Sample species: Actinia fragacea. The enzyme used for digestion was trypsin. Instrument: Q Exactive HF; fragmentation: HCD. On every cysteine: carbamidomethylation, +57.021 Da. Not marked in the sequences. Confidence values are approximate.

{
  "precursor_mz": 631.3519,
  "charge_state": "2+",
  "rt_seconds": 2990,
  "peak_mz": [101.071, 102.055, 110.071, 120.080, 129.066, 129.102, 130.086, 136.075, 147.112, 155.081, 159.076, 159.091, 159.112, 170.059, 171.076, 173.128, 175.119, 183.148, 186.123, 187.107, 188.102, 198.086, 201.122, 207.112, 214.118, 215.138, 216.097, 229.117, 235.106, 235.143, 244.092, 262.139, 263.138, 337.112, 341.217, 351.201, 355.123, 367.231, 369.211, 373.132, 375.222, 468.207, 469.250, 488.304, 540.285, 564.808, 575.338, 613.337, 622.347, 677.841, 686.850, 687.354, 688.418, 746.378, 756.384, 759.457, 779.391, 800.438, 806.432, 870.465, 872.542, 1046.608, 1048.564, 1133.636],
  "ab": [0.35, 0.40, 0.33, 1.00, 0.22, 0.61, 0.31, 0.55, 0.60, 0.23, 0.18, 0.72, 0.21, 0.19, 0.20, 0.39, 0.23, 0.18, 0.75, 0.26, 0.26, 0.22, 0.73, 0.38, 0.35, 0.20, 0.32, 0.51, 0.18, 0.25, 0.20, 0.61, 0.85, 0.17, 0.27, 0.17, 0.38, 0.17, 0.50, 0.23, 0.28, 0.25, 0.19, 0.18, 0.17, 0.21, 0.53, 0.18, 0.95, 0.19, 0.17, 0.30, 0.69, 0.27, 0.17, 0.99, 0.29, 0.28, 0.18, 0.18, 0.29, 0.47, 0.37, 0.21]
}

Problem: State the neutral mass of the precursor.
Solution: Neutral mass = 2 × (m/z − 1.00728) = 1260.689 Da.

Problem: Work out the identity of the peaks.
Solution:
  759.457 y7
  622.347 parent-H2O(2+)
  688.418 y6
  262.139 y2
  129.102 y1-H2O
  147.112 y1
  575.338 y5
  1046.608 y10
  101.071 a1
  216.097 b2
  130.086 y1-NH3
  872.542 y8
  375.222 y3
  188.102 a2
  373.132 b4-NH3
  198.086 b2-H2O
  1133.636 y11
  488.304 y4
  756.384 b8-H2O

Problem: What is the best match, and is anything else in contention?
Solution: QSSSLALSLIDK, confident

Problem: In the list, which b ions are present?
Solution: b2.